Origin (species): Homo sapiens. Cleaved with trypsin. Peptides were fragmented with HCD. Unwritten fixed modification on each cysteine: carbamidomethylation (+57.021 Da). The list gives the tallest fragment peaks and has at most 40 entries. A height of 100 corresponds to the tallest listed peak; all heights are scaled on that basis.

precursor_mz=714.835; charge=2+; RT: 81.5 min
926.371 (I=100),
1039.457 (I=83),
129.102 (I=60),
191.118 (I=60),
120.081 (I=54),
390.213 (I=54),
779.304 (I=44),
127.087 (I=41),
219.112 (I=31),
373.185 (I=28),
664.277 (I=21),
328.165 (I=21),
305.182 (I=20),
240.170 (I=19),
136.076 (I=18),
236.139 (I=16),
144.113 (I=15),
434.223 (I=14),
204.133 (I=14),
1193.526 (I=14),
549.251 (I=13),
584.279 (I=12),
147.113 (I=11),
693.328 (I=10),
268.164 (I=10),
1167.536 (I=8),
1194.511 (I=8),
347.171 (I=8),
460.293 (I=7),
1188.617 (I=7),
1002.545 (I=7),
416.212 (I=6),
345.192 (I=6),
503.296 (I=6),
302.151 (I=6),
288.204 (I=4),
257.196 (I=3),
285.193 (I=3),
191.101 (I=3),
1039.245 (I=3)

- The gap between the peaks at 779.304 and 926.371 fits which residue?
  gap=147.067; residue=phenylalanine (F); residue mass=147.068

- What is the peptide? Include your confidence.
  (carb)-AFKLFDDDETGK - 99%

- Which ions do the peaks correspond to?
  immonium F 120.08, y1-18 129.10, y1 147.11, y2 204.13, y3 305.18, b3-17 373.19, b3 390.21, y4-18 416.21, y4 434.22, b4 503.30, y5 549.25, y10^2 584.28, y6 664.28, y7 779.30, y8 926.37, y9 1039.46, y10 1167.54

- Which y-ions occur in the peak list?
  y1, y2, y3, y4, y5, y6, y7, y8, y9 and y10.

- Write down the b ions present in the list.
  b3 and b4.

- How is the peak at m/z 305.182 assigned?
  mz=305.182; ion=y3; description=the last 3 residues (TGK), charge 1+